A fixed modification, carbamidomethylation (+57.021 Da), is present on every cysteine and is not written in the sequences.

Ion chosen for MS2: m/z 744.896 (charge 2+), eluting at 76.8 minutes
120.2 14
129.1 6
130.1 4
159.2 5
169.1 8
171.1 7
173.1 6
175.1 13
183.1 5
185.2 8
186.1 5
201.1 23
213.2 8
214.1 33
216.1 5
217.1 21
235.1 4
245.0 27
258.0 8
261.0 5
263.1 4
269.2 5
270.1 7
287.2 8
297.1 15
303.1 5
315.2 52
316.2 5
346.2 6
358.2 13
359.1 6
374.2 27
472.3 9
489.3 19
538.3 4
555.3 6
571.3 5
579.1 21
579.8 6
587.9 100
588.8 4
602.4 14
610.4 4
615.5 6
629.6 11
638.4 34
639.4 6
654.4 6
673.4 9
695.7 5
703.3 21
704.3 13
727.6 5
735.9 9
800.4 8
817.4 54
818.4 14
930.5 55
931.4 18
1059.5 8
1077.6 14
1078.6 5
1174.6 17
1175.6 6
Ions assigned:
175.1: y1
303.1: y2
374.2: y3
489.3: y4
602.4: y5
703.3: y6
817.4: y7
930.5: y8
1077.6: y9
1174.6: y10
587.9: y10^2
638.4: y11^2
214.1: b3
315.2: b4
472.3: y4-NH3
800.4: y7-NH3
1059.5: y9-H2O
629.6: y11-H2O^2
297.1: b4-H2O
654.4: b7-H2O
287.2: a4
735.9: precursor-H2O^2
120.2: F immonium
818.4: y7 iso1
931.4: y8 iso1
1078.6: y9 iso1
1175.6: y10 iso1
Possible peptides:
1. GGVTPFLNTLDAQR | very strong, 99%
Modifications: none; Intensity explained: 67%; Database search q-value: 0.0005; Measured neutral mass: 1487.777 Da; Stretches of unproven order: G1-V3

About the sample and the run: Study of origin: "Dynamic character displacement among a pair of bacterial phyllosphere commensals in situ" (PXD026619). Species listed for the study: Rhizobium sp. Leaf68 and Sphingomonas sp. Leaf257. Cleaved with trypsin. Note that the data were acquired on Orbitrap Fusion with HCD fragmentation. Low-resolution MS/MS; allow 0.5 m/z on fragment masses.